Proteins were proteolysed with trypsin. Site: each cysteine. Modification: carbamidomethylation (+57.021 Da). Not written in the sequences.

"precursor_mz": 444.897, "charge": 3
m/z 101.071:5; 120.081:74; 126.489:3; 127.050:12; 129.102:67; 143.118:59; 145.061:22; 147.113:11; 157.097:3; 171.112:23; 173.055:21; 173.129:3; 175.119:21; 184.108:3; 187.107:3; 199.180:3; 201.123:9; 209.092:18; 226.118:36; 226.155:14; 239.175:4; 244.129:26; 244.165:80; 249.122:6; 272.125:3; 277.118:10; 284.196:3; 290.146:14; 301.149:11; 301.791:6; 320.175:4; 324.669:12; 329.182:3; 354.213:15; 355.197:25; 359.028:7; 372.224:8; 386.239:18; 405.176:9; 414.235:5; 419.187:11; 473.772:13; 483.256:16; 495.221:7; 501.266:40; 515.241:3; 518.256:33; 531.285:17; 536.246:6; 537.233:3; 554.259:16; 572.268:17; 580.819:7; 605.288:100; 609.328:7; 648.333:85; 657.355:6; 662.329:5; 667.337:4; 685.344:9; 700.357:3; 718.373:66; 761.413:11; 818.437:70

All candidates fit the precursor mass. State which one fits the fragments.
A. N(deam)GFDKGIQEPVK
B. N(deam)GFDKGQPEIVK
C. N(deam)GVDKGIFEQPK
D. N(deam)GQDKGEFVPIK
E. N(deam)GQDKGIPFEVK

C

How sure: firm
Interpreted peaks:
147.113 y1
244.165 y2
372.224 y3
501.266 y4
648.333 y5
324.669 y5(2+)
761.413 y6
818.437 y7
473.772 y8(2+)
531.285 y9(2+)
580.819 y10(2+)
609.328 y11(2+)
173.055 b2
272.125 b3
515.241 b5
572.268 b6
685.344 b7
129.102 y1-18
226.155 y2-18
354.213 y3-18
355.197 y3-17
483.256 y4-18
249.122 b5-18(2+)
554.259 b6-18
667.337 b7-18
145.061 a2
244.129 a3
657.355 a7
143.118 internal GI-28
157.097 internal GV
171.112 internal GI
226.118 internal QP
277.118 internal FE
301.149 internal DKG
405.176 internal FEQ
414.235 internal DKGI
101.071 Imm-Q
120.081 Imm-F